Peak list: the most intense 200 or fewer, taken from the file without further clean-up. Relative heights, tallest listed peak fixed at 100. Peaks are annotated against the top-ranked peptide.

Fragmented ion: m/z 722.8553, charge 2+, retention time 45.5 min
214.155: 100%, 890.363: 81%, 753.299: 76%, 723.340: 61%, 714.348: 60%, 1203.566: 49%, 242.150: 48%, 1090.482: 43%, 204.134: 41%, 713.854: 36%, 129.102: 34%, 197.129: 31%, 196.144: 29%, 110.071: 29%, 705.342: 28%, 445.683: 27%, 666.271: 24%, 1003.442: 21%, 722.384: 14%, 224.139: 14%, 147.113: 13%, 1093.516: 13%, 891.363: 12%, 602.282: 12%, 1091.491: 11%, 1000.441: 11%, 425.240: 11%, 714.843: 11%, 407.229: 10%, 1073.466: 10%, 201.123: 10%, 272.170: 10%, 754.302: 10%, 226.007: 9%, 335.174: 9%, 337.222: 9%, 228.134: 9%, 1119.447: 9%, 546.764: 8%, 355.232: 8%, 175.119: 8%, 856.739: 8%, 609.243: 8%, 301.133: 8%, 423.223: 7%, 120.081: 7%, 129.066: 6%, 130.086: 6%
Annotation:
147.113,y1
204.134,y2
335.174,y3
609.243,y5
666.271,y6
753.299,y7
890.363,y8
445.683,y8++
1003.442,y9
1090.482,y10
1203.566,y11
602.282,y11++
242.150,b2
355.232,b3
129.102,y1-H2O
130.086,y1-NH3
1073.466,y10-NH3
224.139,b2-H2O
337.222,b3-H2O
425.240,b4-NH3
1093.516,b10-NH3
546.764,b10-H2O++
214.155,a2
713.854,precursor-H2O++
714.348,precursor-NH3++
201.123,int(LS)
110.071,H immonium
754.302,y7 iso1
891.363,y8 iso1
1091.491,y10 iso1
Proposed sequence: QILSLHSGC(cam)NMGK
Estimated confidence: confident, 99%
PTMs: carbamidomethylation on C9 | Elemental formula: C59H101N19O19S2 | Bonds covered: 10 of 12 | Precursor neutral mass: 1443.696 Da | Residues the ladder does not order: Q1-I2, C9-N10

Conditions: The material is from Solanum lycopersicum. Proteomes of tomato Micro-Tom wild type and gh3 mutant stamens are compared. Stamens from 10 mm buds were sampled under normal conditions and after 5 days of heat stress. The design tests genotype and heat effects. Sample details: strain: Micro-Tom; material: stamens from 10 mm floral buds. Cleavage enzyme: trypsin. Measurements were performed with Q Exactive as the instrument.